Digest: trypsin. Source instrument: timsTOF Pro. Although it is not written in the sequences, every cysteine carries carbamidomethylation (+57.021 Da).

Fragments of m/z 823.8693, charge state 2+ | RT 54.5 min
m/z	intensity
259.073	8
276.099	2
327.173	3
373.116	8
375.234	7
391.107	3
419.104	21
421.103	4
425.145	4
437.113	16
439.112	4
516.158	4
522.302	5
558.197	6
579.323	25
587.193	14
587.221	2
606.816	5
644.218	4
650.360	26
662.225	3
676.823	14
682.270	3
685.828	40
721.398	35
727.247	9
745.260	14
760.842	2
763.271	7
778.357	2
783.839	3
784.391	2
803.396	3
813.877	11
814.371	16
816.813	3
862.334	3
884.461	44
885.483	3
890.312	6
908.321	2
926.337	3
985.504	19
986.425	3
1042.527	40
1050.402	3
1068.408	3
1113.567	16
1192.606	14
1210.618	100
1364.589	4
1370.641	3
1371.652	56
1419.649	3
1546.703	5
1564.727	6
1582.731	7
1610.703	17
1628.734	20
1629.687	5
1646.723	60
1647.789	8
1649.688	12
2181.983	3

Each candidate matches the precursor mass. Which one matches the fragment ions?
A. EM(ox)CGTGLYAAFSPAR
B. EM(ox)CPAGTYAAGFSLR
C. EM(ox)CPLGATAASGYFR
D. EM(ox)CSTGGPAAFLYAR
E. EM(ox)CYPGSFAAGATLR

B (EM(ox)CPAGTYAAGFSLR). Matches among the b and y ions: 4 for A, 17 for B, 5 for C, 5 for D and 4 for E.

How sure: almost certain, 99%
Ion assignments:
  259.073 b2-H2O
  373.116 b3-CH4SO
  375.234 y3
  419.104 b3-H2O
  437.113 b3
  516.158 b4-H2O
  522.302 y4
  579.323 y5
  587.193 b5-H2O
  644.218 b6-H2O
  650.360 y6
  662.225 b6
  676.823 y13-H2O^2
  685.828 y13^2
  721.398 y7
  745.260 b7-H2O
  763.271 b7
  862.334 b8-CH4SO
  884.461 y8
  908.321 b8-H2O
  926.337 b8
  985.504 y9
  1042.527 y10
  1050.402 b10-H2O
  1068.408 b10
  1113.567 y11
  1192.606 y12-H2O
  1210.618 y12
  1370.641 y13
  1646.723 parent